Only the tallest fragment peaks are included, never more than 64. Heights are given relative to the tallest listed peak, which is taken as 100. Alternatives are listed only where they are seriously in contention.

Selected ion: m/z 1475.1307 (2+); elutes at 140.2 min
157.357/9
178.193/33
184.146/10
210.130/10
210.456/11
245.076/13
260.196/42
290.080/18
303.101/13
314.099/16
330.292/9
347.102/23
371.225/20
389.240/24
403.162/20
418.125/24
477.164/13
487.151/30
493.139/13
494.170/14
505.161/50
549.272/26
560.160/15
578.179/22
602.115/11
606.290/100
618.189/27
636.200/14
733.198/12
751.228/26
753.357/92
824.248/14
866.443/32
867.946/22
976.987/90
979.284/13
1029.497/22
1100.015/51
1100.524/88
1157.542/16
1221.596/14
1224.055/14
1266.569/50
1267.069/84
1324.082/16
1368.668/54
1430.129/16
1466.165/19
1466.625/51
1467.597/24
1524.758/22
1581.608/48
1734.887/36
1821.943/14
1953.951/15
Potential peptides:
1. [Acetyl]-MEDSMDMDMSPLRPQNYLFGC[Carbamidomethyl]ELK, probability 99%
Modifications: acetylation on the N-terminus and carbamidomethylation on C21 | Chemical formula: C124H193N31O42S5 | Theoretical neutral mass: 2948.2523 Da | Backbone bonds with an ion: 17 of 23 | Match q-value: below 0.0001 | Stretches of unproven order: M1-E2, M7-D8, P11-L12, P14-N16, L23-K24
Matched peaks: 245.076 -> ED internal, 260.196 -> y2+, 290.080 -> C[Carbamidomethyl]E internal, 303.101 -> b2+, 347.102 -> GC[Carbamidomethyl]E internal, 371.225 -> y3-H2O+, 389.240 -> y3+, 403.162 -> C[Carbamidomethyl]EL internal, 418.125 -> b3+, 477.164 -> a4+, 487.151 -> b4-H2O+, 493.139 -> MDMD internal, 494.170 -> FGC[Carbamidomethyl]E internal, 505.161 -> b4+, 549.272 -> y4+, 606.290 -> y5+, 618.189 -> b5-H2O+, 636.200 -> b5+, 751.228 -> b6+, 753.357 -> y6+, 866.443 -> y7+, 867.946 -> y14++, 976.987 -> y16++, 979.284 -> b8-H2O+, 1029.497 -> y8+, 1100.015 -> y18++, 1100.524 -> y18++ isotope, 1157.542 -> y19++, 1266.569 -> y21++, 1267.069 -> y21++ isotope, 1324.082 -> y22++, 1368.668 -> y11+, 1466.625 -> p-NH3++, 1524.758 -> y12+, 1581.608 -> b13+, 1734.887 -> y14+, 1821.943 -> y15+

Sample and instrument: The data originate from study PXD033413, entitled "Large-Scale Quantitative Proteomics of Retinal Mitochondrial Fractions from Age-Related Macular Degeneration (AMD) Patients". Sample: Homo sapiens. Label-free quantitative proteomics of organelle (mitochondria)-enriched fractions of retinal pigment epithelium from human donor eyes, comparing donors without AMD (Minnesota Grading System stage 1) with donors with early AMD (stage 2). The aim is to find dysregulation of the RPE mitochondrial proteome during the transition from healthy aging to early AMD. The protease used was trypsin. Run on Orbitrap Fusion Lumos.